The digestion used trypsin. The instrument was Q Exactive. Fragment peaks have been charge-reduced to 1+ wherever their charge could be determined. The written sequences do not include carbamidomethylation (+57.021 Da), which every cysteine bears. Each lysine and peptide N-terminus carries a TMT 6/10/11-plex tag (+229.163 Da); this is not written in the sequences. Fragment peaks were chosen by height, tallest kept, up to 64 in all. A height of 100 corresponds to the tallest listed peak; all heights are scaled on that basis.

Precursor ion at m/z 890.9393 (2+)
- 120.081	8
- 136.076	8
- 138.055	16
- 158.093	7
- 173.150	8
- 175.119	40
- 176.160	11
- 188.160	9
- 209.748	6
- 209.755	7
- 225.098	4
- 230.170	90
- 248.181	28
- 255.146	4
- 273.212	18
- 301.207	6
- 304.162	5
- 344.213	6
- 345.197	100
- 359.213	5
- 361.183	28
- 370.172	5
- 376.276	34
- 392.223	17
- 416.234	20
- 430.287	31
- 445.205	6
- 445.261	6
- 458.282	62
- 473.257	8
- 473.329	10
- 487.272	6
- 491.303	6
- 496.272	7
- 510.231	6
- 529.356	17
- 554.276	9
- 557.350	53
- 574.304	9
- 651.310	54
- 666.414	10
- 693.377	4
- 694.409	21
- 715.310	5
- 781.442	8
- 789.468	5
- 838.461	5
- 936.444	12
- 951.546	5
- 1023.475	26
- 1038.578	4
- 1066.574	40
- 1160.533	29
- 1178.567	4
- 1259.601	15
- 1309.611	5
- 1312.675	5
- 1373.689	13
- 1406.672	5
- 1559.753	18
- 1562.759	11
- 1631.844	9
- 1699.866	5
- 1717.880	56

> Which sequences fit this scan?
DIVHSGLDYTM(+15.99)ER
Certainty: near certain, 99%

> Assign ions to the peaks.
m/z 175.119: y1+
m/z 304.162: y2+
m/z 715.310: y5+
m/z 345.197: b1+
m/z 458.282: b2+
m/z 557.350: b3+
m/z 694.409: b4+
m/z 781.442: b5+
m/z 838.461: b6+
m/z 951.546: b7+
m/z 1066.574: b8+
m/z 158.093: y1-NH3+
m/z 651.310: y5-CH4SO+
m/z 936.444: y8-CH4SO+
m/z 1023.475: y9-CH4SO+
m/z 1160.533: y10-CH4SO+
m/z 1259.601: y11-CH4SO+
m/z 1312.675: b10-H2O+
m/z 430.287: a2+
m/z 529.356: a3+
m/z 666.414: a4+
m/z 1038.578: a8+
m/z 136.076: imm. Y
m/z 230.170: cleaved tag

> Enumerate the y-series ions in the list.
y1, y2 and y5.

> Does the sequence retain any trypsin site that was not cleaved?
No missed sites.